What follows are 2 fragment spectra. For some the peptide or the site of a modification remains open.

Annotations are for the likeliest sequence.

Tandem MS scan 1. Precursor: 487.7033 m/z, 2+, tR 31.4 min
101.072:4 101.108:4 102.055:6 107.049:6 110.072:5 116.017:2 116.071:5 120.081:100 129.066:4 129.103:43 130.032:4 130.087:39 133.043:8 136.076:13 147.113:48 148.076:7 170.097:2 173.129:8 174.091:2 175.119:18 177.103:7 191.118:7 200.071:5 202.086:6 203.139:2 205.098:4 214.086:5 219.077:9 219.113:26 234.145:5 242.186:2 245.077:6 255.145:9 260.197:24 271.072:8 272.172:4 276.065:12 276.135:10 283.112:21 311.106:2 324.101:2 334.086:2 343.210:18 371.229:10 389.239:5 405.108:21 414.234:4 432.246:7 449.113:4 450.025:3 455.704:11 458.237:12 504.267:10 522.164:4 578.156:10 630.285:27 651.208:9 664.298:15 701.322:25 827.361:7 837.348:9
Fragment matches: 147.113 is y1; 260.197 is y2; 389.239 is y3; 504.267 is y4; 664.298 is y5; 827.361 is y6; 311.106 is b2; 129.103 is y1-H2O; 130.087 is y1-NH3; 242.186 is y2-H2O; 371.229 is y3-H2O; 522.164 is b4-CH4SO; 651.208 is b5-CH4SO; 283.112 is a2; 455.704 is prec-CH4SO^2; 405.108 is int(C[Carbamidomethyl]DE); 101.108 is imm K; 102.055 is imm E; 133.043 is imm C(cam); 136.076 is imm Y
Best candidate: M[Oxidation]YC[Carbamidomethyl]DELK (confident, 99%)
Precursor error: +3.6 ppm
Precursor neutral mass: 973.392 Da
Stretches of unproven order: none

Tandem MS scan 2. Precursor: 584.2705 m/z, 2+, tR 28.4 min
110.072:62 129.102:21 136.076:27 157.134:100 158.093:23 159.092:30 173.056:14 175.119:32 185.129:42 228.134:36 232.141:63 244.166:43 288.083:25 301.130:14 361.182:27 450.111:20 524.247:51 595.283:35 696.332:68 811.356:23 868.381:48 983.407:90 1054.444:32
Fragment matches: 175.119 is y1; 232.141 is y2; 811.356 is y7; 868.381 is y8; 983.407 is y9; 1054.444 is y10; 185.129 is b2; 158.093 is y1-NH3; 157.134 is a2; 173.056 is int(DG); 110.072 is imm H
Best candidate: LADGPH[Carbamidomethyl]GC[Carbamidomethyl]AGR (leaning, 70%)
Precursor neutral mass: 1166.526 Da

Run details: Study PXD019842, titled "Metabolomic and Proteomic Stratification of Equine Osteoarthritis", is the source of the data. Species sampled: Equus caballus. Conditions of this sample: material: synovial fluid; extract: ProteoMiner depleted. Cleaved with trypsin. For these measurements the instrument was Q Exactive.